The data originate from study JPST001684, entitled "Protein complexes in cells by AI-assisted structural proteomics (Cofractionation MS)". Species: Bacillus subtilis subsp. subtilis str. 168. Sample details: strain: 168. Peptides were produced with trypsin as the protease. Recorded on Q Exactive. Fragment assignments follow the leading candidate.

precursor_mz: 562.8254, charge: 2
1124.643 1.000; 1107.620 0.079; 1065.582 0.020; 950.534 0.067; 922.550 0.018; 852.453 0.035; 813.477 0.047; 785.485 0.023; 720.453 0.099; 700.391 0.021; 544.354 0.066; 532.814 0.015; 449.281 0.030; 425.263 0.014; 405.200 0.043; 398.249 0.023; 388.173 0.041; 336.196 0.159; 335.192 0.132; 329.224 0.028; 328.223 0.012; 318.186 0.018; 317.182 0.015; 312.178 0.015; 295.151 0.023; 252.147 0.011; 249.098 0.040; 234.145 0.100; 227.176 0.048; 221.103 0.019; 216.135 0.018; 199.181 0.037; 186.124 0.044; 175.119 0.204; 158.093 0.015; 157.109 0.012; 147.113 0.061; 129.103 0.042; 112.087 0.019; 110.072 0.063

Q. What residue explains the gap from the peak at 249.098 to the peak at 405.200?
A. The gap equals 156.102 and corresponds to arginine (R), which has a residue mass of 156.101.

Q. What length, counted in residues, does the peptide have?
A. 9 residues long.

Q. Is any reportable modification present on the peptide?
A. Yes, modified as follows: cyclisation to pyroglutamate on the N-terminus.

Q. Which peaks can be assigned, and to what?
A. 175.119 -> y1 +R, 312.178 -> y2 +H, 425.263 -> y3 +I, 720.453 -> y6 +PVV, 249.098 -> b2 +(-17.03)-QH, 405.200 -> b3 +R, 700.391 -> b6 +PVV, 813.477 -> b7 +I, 950.534 -> b8 +H, 157.109 -> y1-H2O, 158.093 -> y1-NH3, 295.151 -> y2-NH3, 388.173 -> b3-NH3, 221.103 -> a2, 785.485 -> a7, 1124.643 -> parent, 110.072 -> imm H, 112.087 -> imm R-NH3

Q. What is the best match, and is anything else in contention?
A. (-17.03)-QHRPVVIHR - 0.99

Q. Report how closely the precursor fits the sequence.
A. The m/z should be 562.8254 in theory, so the error is 0.0 ppm.